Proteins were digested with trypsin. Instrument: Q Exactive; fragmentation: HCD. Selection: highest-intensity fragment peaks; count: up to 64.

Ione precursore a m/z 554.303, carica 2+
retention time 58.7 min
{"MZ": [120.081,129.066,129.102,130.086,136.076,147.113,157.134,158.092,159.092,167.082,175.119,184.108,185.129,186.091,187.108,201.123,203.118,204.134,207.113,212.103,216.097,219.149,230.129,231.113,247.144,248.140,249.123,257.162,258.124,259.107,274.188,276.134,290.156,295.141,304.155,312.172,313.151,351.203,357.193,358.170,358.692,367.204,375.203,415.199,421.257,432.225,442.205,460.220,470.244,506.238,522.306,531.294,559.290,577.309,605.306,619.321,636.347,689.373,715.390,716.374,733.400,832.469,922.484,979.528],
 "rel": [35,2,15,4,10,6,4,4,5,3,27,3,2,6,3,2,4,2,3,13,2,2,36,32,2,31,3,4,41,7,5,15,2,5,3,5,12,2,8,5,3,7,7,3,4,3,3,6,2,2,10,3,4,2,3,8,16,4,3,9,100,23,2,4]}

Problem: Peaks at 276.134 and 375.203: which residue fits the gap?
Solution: The gap amounts to 99.069; the matching residue is valine (V) at residue mass 99.068.

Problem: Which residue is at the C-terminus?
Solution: The residue is arginine (R).

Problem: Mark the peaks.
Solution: 175.119 [y1], 274.188 [y2], 421.257 [y3], 522.306 [y4], 636.347 [y5], 733.400 [y6], 367.204 [y6²⁺], 832.469 [y7], 276.134 [b2], 375.203 [b3], 158.092 [y1-NH3], 257.162 [y2-NH3], 619.321 [y5-NH3], 715.390 [y6-H2O], 716.374 [y6-NH3], 358.692 [y6-NH3²⁺], 258.124 [b2-H2O], 259.107 [b2-NH3], 357.193 [b3-H2O], 248.140 [a2], 184.108 [int. PN-CO], 212.103 [int. PN], 216.097 [int. NT], 219.149 [int. FV-CO], 231.113 [int. TF-H2O], 247.144 [int. FV], 249.123 [int. TF], 295.141 [int. PNT-H2O], 313.151 [int. PNT], 460.220 [int. PNTF], 559.290 [int. PNTFV], 120.081 [imm F]

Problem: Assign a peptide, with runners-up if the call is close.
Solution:
  QFVPNTFVR (0.99)

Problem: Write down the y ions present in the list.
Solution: y1, y2, y3, y4, y5, y6 and y7.

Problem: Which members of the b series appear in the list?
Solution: b2 and b3.

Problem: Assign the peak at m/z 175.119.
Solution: Ion y1 is the peak at m/z 175.119: the last residue (R), charge 1+.

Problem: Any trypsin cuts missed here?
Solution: No missed sites.